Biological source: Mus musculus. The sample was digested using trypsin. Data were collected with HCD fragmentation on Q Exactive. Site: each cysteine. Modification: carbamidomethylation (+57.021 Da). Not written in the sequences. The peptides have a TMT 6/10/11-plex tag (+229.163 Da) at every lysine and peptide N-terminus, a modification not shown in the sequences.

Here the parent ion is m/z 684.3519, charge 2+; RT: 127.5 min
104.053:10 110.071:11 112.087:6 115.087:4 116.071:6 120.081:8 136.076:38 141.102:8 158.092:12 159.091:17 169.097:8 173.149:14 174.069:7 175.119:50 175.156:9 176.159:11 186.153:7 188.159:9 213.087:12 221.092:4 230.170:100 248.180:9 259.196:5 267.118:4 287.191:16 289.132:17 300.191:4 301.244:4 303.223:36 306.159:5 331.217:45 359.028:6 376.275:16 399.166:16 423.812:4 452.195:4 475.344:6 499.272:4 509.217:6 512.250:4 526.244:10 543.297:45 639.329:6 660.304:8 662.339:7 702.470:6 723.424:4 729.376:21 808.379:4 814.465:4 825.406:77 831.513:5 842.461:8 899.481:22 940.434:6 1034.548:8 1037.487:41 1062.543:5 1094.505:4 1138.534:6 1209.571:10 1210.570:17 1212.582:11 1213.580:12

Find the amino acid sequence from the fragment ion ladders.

The precursor ion at m/z 684.3519 carries charge 2+, so its neutral mass is 1366.689 Da.

Beginning at water plus a proton (19.018), read the y ions from the C-terminus:
y1 175.119: +156.101 = R
y2 306.159: +131.040 = M
y4 526.244: +220.085 = a mass that would fit G + Y
y5 639.329: +113.085 = L/I
y6 825.406: +186.077 = W
y7 940.434: +115.028 = D
y8 1037.487: +97.053 = P
What remains between the final y ion and the whole peptide (MH+)? 330.21 = T with the terminal +229.16

The b ladder begins at 1.007 (a proton) and is read from the N-terminus:
b1 331.217: +330.210 = T with the terminal +229.16
b3 543.297: +212.080 = a mass that would fit D + P
b4 729.376: +186.079 = W
b5 842.461: +113.085 = L/I
b6 899.481: +57.020 = G
b7 1062.543: +163.062 = Y
Subtract the last b ion from the whole peptide (MH+, less water): 287.14 = a mass that would fit M + R, or T + W

Calculated mass 1366.691 Da; matched peptide TPDWLGYMR. Telling L from I takes more than these masses.

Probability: 0.99
Fragment ions:
  230.17 tag ion
  825.41 y6
  175.12 y1
  331.22 b1
  543.30 b3
  1037.49 y8
  136.08 imm(Y)
  303.22 a1
  899.48 b6
  729.38 b4
  289.13 y2-NH3
  159.09 imm(W)
  399.17 internal PDW
  213.09 internal PD
  158.09 y1-NH3
  104.05 imm(M)
  526.24 y4
  1034.55 a7
  842.46 b5
  112.09 imm(R-NH3)
  509.22 y4-NH3
  940.43 y7
  639.33 y5
  1062.54 b7
  306.16 y2
  808.38 y6-NH3
  512.25 internal PDWL
  221.09 internal GY
  452.20 y3-NH3
  814.47 a5